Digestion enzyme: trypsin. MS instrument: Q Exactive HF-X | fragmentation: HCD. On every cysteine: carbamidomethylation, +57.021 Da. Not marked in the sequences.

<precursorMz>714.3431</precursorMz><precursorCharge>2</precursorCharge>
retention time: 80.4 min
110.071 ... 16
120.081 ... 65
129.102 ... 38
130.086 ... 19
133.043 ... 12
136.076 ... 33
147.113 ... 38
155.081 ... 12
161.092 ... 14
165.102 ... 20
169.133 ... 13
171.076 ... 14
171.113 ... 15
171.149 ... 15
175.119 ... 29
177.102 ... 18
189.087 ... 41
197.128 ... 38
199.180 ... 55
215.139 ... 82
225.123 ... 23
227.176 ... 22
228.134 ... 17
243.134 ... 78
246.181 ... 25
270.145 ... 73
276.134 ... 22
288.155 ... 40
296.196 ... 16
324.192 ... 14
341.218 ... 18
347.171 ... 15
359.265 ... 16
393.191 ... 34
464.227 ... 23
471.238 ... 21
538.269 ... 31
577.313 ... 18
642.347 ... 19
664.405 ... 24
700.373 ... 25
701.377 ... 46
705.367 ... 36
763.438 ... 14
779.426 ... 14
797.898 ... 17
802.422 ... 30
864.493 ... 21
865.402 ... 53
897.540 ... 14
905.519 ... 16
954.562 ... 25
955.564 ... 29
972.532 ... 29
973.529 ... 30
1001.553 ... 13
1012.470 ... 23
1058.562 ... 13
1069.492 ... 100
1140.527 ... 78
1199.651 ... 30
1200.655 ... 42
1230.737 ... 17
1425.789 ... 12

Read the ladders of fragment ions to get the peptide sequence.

At charge 2+, a precursor m/z of 714.3431 gives a neutral mass of 1426.672 Da.

y series read C-terminus first; origin at water plus a proton (19.018):
y1 175.119: +156.101 = R
y3 393.191: +218.072 = a mass that would fit A + M(+15.99), or M + S
y4 464.227: +71.036 = A
y5 577.313: +113.086 = L/I
y6 705.367: +128.054 = Q
y7 865.402: +160.035 = C(+57.02)
y8 1012.470: +147.068 = F
y9 1069.492: +57.022 = G
y10 1140.527: +71.035 = A
Between the last y ion and the whole peptide (MH+): 287.15 = a mass that would fit M + R

Take a proton (1.007) as the start and read the b series from the N-terminus:
b2 189.087: +188.080 = a mass that would fit G + M, or S + T
b3 288.155: +99.068 = V

Reading, N- to C-terminus: [gap 188.080]VAGFCQLA[gap 218.072]R (unresolved stretches are given as masses). I and L are not distinguished.

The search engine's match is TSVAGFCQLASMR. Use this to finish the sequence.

188.080: TS, 188.080 by calculation
218.072: SM, 218.073 by calculation
Total: 1426.670 Da calculated, 1426.672 Da from the precursor.

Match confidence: 0.99
Peak identities: y1 = 175.119, y3 = 393.191, y4 = 464.227, y5 = 577.313, y6 = 705.367, y7 = 865.402, y8 = 1012.470, y9 = 1069.492, y10 = 1140.527, b2 = 189.087, b3 = 288.155, b2-H2O = 171.076, b3-H2O = 270.145, a2 = 161.092, int(VAG) = 228.134, int(AGF) = 276.134, immonium F = 120.081, immonium C(cam) = 133.043